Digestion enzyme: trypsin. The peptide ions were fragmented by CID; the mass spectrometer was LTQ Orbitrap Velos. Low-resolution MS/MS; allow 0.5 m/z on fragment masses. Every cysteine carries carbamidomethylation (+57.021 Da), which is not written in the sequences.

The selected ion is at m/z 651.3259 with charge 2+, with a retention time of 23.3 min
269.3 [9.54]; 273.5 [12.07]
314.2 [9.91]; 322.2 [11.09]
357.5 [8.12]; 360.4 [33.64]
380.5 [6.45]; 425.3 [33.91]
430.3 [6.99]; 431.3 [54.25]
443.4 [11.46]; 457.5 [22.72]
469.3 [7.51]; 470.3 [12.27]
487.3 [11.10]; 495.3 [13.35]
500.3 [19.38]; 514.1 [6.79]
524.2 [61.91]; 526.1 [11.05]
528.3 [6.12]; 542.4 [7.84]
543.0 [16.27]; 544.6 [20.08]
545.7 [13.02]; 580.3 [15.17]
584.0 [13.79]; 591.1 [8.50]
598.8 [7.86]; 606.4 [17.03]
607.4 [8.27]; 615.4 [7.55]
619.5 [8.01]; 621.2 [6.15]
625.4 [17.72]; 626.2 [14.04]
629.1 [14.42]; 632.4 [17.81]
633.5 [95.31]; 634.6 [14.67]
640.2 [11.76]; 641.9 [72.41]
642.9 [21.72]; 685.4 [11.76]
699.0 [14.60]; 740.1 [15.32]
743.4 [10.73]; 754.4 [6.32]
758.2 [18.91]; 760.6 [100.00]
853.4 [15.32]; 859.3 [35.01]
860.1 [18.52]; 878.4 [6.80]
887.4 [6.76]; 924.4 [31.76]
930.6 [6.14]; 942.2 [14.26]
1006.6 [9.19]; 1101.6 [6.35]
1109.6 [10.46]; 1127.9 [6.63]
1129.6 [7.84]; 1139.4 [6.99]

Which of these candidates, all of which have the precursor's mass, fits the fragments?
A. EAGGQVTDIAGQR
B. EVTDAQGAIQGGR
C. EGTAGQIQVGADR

Answer: A, EAGGQVTDIAGQR. How many b and y ions does each candidate match? 14 for A, 1 for B and 4 for C.

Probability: 99%
Matched peaks:
- y3, 360.4
- b5-H2O, 425.3
- y8++, 430.3
- y4, 431.3
- b5, 443.4
- b6, 542.4
- y5, 544.6
- a7, 615.4
- b7-H2O, 625.4
- parent-H2O++, 641.9
- y7, 760.6
- b9-H2O, 853.4
- y8, 859.3
- y8 M+1, 860.1
- b10-H2O, 924.4
- y11, 1101.6
- b12-H2O, 1109.6